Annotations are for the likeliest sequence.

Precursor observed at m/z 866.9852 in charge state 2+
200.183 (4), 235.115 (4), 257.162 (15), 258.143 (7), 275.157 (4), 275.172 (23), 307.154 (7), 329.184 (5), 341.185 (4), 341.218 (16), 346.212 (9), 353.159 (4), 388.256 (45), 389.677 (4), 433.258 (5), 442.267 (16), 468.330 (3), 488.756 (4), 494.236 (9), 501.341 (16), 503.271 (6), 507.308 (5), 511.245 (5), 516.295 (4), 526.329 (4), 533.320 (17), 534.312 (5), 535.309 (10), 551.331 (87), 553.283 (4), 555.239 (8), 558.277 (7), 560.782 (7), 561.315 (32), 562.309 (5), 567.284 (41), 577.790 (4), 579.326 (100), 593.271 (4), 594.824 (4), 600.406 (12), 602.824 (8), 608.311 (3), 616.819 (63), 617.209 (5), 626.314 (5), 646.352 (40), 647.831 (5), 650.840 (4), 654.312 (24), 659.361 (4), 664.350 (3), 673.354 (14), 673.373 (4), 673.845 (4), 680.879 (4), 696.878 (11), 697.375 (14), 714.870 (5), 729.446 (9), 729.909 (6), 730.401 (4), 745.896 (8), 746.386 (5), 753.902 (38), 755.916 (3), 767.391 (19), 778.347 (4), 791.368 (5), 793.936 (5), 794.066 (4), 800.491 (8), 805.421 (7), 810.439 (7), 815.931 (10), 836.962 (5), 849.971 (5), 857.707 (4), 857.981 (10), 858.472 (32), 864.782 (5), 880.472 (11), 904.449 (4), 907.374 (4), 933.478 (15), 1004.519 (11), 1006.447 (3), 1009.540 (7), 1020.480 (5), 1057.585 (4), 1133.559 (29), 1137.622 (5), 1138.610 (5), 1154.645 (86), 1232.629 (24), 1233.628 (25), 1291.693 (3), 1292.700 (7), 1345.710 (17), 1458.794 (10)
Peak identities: 275.17 y2+ +QK; 388.26 y3+ +I; 501.34 y4+ +I; 600.41 y5+ +V; 729.45 y6+ +E; 800.49 y7+ +A; 1057.59 y9+ +EQ; 1154.65 y10+ +P; 1291.69 y11+ +H; 646.35 y11++; 696.88 y12++ +T; 753.90 y13++ +N; 810.44 y14++ +I; 341.22 b3+ +LIN; 442.27 b4+ +T; 579.33 b5+ +H; 805.42 b7+ +PE; 933.48 b8+ +Q; 1004.52 b9+ +A; 1133.56 b10+ +E; 567.28 b10++; 1232.63 b11+ +V; 616.82 b11++; 1345.71 b12+ +I; 673.35 b12++; 1458.79 b13+ +I; 729.91 b13++; 793.94 b14++ +Q; 257.16 y2-H2O+; 258.14 y2-NH3+; 1137.62 y10-NH3+; 561.32 b5-H2O+; 659.36 b6-NH3+; 558.28 b10-H2O++; 608.31 b11-NH3++; 664.35 b12-H2O++; 551.33 a5+; 857.98 precursor-H2O++; 858.47 precursor-NH3++; 329.18 internal-INT; 353.16 internal-NTH; 555.24 internal-PEQAE; 654.31 internal-PEQAEV; 697.38 y12++ isotope; 1233.63 b11+ isotope
Rank 1: LINTHPEQAEVIIQK (prob. 99%)
Modified residues: none; Intensity explained: 76%; Residues the ladder does not order: none

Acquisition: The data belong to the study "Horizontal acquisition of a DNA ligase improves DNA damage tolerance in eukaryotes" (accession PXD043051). Taxon: Adineta vaga. Experimental condition: material: whole animal soluble protein extract. The protease here was trypsin. The peptides were measured on timsTOF Pro.